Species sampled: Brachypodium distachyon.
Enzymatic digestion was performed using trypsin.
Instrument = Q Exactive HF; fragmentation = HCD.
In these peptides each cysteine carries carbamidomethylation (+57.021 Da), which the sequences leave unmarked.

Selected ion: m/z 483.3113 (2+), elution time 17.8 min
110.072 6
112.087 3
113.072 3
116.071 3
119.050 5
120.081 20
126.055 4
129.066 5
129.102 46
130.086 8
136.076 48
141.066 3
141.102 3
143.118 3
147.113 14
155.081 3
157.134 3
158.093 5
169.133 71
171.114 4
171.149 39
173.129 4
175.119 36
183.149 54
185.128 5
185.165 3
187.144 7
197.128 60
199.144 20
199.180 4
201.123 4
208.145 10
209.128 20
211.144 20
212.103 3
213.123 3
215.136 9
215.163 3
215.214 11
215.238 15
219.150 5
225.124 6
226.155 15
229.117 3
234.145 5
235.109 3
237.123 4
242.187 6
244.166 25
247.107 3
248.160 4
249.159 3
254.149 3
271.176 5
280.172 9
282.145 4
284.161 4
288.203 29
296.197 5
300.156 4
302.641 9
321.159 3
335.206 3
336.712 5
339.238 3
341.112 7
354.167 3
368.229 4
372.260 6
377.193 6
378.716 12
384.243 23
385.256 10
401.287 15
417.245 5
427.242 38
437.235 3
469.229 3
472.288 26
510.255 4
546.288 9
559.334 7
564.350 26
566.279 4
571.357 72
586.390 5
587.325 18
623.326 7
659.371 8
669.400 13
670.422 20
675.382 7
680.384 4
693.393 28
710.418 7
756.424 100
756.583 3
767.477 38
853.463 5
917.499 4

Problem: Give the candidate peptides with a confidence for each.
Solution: VVPVVSPLR, very strong

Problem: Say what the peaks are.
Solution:
- y1, 175.119
- y2, 288.203
- y3, 385.256
- y4, 472.288
- y5, 571.357
- y6, 670.422
- y7, 767.477
- y7 2+, 384.243
- b2, 199.144
- b3, 296.197
- y1-NH3, 158.093
- y2-NH3, 271.176
- y3-NH3, 368.229
- a2, 171.149
- int. VSP, 284.161
- R-NH3 immonium, 112.087
Probably co-isolated: LPPIEEIR, charge 2, m/z 483.79; its peaks: b2 211.144, y3 417.245, y4 546.288, y5 659.371, y6 756.424